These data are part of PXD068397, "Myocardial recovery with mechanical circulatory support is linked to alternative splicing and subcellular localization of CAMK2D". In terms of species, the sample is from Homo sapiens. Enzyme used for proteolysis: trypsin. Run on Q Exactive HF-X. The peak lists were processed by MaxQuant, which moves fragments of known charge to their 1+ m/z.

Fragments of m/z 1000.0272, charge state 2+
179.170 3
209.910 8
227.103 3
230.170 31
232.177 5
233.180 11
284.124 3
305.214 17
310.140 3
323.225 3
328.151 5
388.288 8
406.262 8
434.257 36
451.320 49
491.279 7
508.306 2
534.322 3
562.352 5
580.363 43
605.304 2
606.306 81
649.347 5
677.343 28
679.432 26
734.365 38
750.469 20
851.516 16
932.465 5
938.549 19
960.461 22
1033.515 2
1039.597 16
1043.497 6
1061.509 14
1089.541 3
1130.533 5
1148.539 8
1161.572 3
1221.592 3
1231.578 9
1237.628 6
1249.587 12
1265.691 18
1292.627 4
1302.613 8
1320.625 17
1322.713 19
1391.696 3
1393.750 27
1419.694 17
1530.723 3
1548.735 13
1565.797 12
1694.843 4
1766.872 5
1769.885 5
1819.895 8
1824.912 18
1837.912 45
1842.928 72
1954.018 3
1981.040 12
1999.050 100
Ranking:
1. [TMTpro]-EGDAGPETSTAVEK[TMTpro] - 0.99
Mods: a TMTpro tag on the N-terminus and a TMTpro tag on K14
Precursor mass error: -0.2 ppm
Cleavages seen: 12 of 13
From protein: Transmembrane protein 128 (TMEM128, Q5BJH2)
Taxon: Homo sapiens
Measured neutral mass: 1998.040 Da
Fragment assignments: {"227.103": "int PE", "284.124": "int GPE", "305.214": "whole tag", "310.140": "int PET-H2O", "328.151": "int PET", "406.262": "a1", "434.257": "b1", "451.320": "y1", "491.279": "b2", "562.352": "y2-H2O", "580.363": "y2", "606.306": "b3", "649.347": "a4", "677.343": "b4", "679.432": "y3", "734.365": "b5", "750.469": "y4", "851.516": "y5", "932.465": "a7", "938.549": "y6", "960.461": "b7", "1033.515": "a8", "1039.597": "y7", "1043.497": "b8-H2O", "1061.509": "b8", "1130.533": "b9-H2O", "1148.539": "b9", "1221.592": "a10", "1231.578": "b10-H2O", "1249.587": "b10", "1265.691": "y9", "1292.627": "a11", "1302.613": "b11-H2O", "1320.625": "b11", "1322.713": "y10", "1391.696": "a12", "1393.750": "y11", "1419.694": "b12", "1530.723": "b13-H2O", "1548.735": "b13", "1565.797": "y13", "1999.050": "precursor"}